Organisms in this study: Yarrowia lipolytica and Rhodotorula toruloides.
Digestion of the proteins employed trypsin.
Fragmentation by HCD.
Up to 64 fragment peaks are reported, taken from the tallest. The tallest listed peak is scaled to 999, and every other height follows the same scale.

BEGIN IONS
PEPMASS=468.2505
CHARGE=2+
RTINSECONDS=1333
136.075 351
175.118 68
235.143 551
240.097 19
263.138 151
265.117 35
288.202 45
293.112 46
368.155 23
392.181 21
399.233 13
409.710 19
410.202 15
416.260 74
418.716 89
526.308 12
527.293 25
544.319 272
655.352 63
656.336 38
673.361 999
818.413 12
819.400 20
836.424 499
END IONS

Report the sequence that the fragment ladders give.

The precursor ion at m/z 468.2505 carries charge 2+, so its neutral mass is 934.486 Da.

y series, C-terminal end first, starting from the mass of water plus a proton (19.018):
y1 175.118: +156.100 = R
y2 288.202: +113.084 = L/I
y3 416.260: +128.058 = Q
y4 544.319: +128.059 = Q
y5 673.361: +129.042 = E
y6 836.424: +163.063 = Y
The last y ion falls 99.07 short of MH+, which corresponds to V

b series from the N-terminal end, starting value H+ (1.007):
b2 263.138: +262.131 = possibly V + Y (order not shown)
b3 392.181: +129.043 = E

Spectrum assigned to VYEQQLR (calc. 934.487 Da). Caveat: nothing in these steps tells L from I.

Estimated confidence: high
Peaks accounted for:
- imm Y, 136.075
- y1, 175.118
- a2, 235.143
- b2, 263.138
- int YE-CO, 265.117
- y2, 288.202
- int YE, 293.112
- b3, 392.181
- y3-NH3, 399.233
- y6-H2O++, 409.710
- y6-NH3++, 410.202
- y3, 416.260
- y6++, 418.716
- y4-H2O, 526.308
- y4-NH3, 527.293
- y4, 544.319
- y5-H2O, 655.352
- y5-NH3, 656.336
- y5, 673.361
- y6-H2O, 818.413
- y6-NH3, 819.400
- y6, 836.424